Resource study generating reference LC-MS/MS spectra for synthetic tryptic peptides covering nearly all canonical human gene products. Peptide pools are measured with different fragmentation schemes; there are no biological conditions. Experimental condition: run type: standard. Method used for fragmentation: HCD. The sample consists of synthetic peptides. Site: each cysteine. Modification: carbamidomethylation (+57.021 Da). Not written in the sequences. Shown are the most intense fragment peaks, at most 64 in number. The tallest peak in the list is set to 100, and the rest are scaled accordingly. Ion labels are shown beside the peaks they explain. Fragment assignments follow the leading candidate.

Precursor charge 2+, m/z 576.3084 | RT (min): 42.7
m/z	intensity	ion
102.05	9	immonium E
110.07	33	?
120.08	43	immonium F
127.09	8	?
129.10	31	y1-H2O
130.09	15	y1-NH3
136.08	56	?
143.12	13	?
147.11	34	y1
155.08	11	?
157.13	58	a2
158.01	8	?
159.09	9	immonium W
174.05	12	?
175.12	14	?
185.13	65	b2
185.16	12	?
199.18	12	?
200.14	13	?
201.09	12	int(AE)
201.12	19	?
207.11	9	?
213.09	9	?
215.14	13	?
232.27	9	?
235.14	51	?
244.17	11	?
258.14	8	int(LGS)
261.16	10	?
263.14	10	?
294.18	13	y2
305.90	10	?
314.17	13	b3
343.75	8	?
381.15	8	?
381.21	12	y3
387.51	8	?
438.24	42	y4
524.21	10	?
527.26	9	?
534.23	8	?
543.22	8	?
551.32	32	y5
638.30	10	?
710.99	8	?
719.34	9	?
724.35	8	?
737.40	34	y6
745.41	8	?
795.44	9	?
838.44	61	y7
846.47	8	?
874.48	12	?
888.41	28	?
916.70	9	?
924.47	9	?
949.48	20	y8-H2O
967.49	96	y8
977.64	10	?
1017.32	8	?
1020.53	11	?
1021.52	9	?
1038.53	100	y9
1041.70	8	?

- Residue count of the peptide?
  Peptide length = 10 residues.

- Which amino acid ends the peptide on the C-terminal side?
  Lysine, K.

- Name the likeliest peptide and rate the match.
  IAETWLGSFK
Match confidence: confident, 99%

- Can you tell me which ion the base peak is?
  That peak, m/z 1038.53, is y9: the last 9 residues (AETWLGSFK), charge 1+.